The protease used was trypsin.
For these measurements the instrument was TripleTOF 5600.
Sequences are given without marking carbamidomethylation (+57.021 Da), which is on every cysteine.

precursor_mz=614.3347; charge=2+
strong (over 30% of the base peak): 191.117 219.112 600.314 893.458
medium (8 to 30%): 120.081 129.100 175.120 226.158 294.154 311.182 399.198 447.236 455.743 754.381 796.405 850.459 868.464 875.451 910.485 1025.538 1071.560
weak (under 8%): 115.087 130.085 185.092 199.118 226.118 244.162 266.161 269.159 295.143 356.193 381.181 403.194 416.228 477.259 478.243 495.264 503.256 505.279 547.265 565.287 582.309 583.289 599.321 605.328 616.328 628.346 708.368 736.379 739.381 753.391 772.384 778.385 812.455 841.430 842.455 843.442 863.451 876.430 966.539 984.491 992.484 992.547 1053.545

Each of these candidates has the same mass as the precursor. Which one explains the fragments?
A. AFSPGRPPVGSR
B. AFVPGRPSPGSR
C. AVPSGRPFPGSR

B fits best.

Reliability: 99%
Identified fragments: 893.46 -> y9-NH3, 600.31 -> y6, 191.12 -> a2, 219.11 -> b2, 447.24 -> y9-NH3++, 796.41 -> y8-NH3, 120.08 -> immonium F, 455.74 -> y9++, 399.20 -> y4-NH3, 311.18 -> int(PGR), 175.12 -> y1, 910.49 -> y9, 605.33 -> precursor-H2O++, 583.29 -> y6-NH3, 416.23 -> y4, 1053.55 -> b11, 628.35 -> b6, 503.26 -> y5, 505.28 -> y10++, 992.55 -> y10-NH3, 739.38 -> y7-NH3, 185.09 -> int(PS), 582.31 -> y6-H2O, 812.46 -> b8, 495.26 -> int(PGRPS)